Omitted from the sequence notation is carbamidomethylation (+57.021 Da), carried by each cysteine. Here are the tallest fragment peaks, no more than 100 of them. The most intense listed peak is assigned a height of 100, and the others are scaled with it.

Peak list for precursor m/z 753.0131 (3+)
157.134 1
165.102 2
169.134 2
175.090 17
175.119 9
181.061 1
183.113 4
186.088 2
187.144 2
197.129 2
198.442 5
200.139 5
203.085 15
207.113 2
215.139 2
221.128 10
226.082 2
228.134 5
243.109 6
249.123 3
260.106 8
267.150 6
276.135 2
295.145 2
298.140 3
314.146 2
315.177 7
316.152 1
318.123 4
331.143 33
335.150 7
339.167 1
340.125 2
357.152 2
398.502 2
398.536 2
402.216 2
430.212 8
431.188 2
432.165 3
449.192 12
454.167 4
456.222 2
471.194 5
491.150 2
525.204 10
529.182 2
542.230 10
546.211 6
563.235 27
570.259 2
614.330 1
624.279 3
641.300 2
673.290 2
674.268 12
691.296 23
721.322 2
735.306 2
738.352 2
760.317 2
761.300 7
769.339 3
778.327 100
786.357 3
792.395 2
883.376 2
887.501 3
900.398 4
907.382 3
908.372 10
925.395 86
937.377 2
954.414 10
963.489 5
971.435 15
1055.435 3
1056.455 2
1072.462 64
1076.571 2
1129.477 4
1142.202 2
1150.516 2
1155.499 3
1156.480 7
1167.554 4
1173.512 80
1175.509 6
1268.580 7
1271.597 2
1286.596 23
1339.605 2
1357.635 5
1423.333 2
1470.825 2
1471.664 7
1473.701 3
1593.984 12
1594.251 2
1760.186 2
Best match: AMQVGGNQNALTFFSQNNCR 0.99
Elemental formula: C93H145N31O31S2; Theoretical neutral mass: 2256.0164 Da; Precursor error: +0.5 ppm; Explained intensity: 82%; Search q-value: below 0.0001; Measured neutral mass: 2256.017 Da; Residues whose order the peaks leave open: A1-M2, G5-Q8
Fragment annotation: 175.12 y1; 335.15 y2; 449.19 y3; 563.24 y4; 691.30 y5; 778.33 y6; 925.40 y7; 1072.46 y8; 1173.51 y9; 1286.60 y10; 1357.64 y11; 1471.66 y12; 203.09 b2; 331.14 b3; 430.21 b4; 786.36 b8; 900.40 b9; 971.44 b10; 318.12 y2-NH3; 432.17 y3-NH3; 546.21 y4-NH3; 674.27 y5-NH3; 760.32 y6-H2O; 761.30 y6-NH3; 907.38 y7-H2O; 908.37 y7-NH3; 1055.44 y8-NH3; 1155.50 y9-H2O; 1156.48 y9-NH3; 1268.58 y10-H2O; 883.38 b9-NH3; 954.41 b10-NH3; 1167.55 b12-H2O; 175.09 a2; 402.22 a4; 186.09 NA internal; 187.14 LT-CO internal; 197.13 LT-H2O internal; 200.14 QV-CO internal; 215.14 LT internal; 221.13 TF-CO internal; 228.13 QV internal; 243.11 NQ internal; 249.12 TF internal; 260.11 MQ internal; 267.15 FF-CO internal; 295.15 FF internal; 314.15 QNA internal; 357.15 NQN internal

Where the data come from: Taxon: Schistosoma mansoni. Conditions of this sample: material: esophageal fragment; time: adult, 45 days after mouse infection. Digestion protease: trypsin.